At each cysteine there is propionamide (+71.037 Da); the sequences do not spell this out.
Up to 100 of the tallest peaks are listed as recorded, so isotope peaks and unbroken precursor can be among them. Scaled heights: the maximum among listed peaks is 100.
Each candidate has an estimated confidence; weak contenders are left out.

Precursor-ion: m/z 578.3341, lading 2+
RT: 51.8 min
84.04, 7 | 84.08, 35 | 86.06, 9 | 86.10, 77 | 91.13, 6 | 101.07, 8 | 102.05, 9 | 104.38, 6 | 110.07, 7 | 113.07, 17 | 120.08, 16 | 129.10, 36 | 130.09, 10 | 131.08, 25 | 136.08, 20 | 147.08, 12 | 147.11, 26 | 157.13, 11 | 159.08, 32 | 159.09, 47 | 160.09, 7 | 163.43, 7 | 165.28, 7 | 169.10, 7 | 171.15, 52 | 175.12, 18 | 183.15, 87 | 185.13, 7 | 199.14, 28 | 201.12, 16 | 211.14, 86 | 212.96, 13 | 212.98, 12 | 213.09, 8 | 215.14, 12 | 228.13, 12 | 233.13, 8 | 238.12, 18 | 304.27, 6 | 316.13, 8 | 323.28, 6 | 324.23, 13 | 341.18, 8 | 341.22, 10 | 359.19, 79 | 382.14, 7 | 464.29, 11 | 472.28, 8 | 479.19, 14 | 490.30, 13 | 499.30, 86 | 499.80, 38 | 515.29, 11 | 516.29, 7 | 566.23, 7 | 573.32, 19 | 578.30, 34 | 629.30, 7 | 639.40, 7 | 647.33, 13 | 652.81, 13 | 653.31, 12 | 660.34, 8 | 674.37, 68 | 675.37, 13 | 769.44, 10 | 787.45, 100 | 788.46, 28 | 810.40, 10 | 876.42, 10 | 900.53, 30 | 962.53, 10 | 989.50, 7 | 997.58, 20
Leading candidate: GTPLLTTLPDK (99%)
Theoretical neutral mass: 1154.6547 Da | Precursor mass error: -0.9 ppm | Intensity explained: 64% | Backbone bonds with an ion: 8 of 10 | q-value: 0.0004 | Neutral mass: 1154.654 Da | Order not fixed by the main ion series: G1-T2, P9-D10
Labelled peaks: y(1) 147.11 | y(3) 359.19 | y(4) 472.28 | y(5) 573.32 | y(6) 674.37 | y(7) 787.45 | y(8) 900.53 | y(9) 997.58 | y(9)²⁺ 499.30 | b(2) 159.08 | y(1)-H2O 129.10 | y(1)-NH3 130.09 | y(3)-H2O 341.18 | y(7)-H2O 769.44 | y(9)-H2O²⁺ 490.30 | b(3)-H2O 238.12 | b(5)-H2O 464.29 | a(2) 131.08 | a(3) 228.13 | internal-PL-CO 183.15 | internal-PL 211.14 | internal-PD 213.09 | internal-LT 215.14 | internal-PLL 324.23 | Imm-K-NH3 84.08 | Imm-L/I 86.10 | y(9)²⁺+i 499.80 | y(6)+i 675.37 | y(7)+i 788.46

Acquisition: The sample derives from Bos taurus. Recorded for this sample: strain: German Holstein; material: kidney cortex and medulla; medium: total mixed ration, 15% crude protein. The enzyme used for digestion was trypsin. Instrument of acquisition: Q Exactive HF.